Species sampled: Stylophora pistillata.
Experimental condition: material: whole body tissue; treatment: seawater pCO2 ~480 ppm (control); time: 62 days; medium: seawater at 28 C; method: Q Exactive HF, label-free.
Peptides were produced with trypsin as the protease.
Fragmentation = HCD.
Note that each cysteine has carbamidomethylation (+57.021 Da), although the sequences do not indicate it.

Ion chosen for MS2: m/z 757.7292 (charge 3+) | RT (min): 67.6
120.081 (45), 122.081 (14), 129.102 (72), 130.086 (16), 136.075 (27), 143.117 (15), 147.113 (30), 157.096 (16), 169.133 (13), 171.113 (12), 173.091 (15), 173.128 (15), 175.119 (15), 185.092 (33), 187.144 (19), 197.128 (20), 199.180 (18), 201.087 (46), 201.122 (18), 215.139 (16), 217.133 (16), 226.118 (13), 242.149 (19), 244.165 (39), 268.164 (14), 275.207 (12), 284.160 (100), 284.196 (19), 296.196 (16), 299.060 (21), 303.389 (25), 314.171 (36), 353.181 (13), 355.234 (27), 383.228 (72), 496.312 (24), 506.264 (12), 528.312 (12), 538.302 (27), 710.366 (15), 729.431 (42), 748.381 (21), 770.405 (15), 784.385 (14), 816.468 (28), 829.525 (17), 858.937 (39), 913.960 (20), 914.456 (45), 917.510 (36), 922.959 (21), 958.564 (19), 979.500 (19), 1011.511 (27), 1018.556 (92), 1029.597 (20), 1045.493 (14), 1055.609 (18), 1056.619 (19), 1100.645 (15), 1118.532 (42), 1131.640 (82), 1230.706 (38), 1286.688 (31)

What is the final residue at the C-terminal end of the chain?
The residue is lysine (K).

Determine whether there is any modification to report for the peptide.
The answer is no.

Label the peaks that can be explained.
{"y1 +K": 147.113, "y2 +K": 275.207, "y8": 829.525, "y9 +E": 958.564, "y10 +A": 1029.597, "y11 +A": 1100.645, "y13 +GE": 1286.688, "y17(2+)": 858.937, "y18(2+) +Q": 922.959, "y19(2+) +I": 979.500, "b2 +EA": 201.087, "b3 +I": 314.171, "y1-18": 129.102, "y1-17": 130.086, "y18-18(2+)": 913.960, "y18-17(2+)": 914.456, "a2": 173.091, "IIQ internal": 355.234}

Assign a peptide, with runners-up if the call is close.
EAIIQSEDVGEAAEGAEALIKK
Confidence in the match: 99%
Probable second peptide in the scan: SPVVITTSPGLAFPK, charge 2, m/z 757.44; its peaks: b2 185.092, y2 244.165, b3 284.160, b4 383.228, b5 496.312, y7 729.431, y9 917.510, y10 1018.556, y11 1131.640, y12 1230.706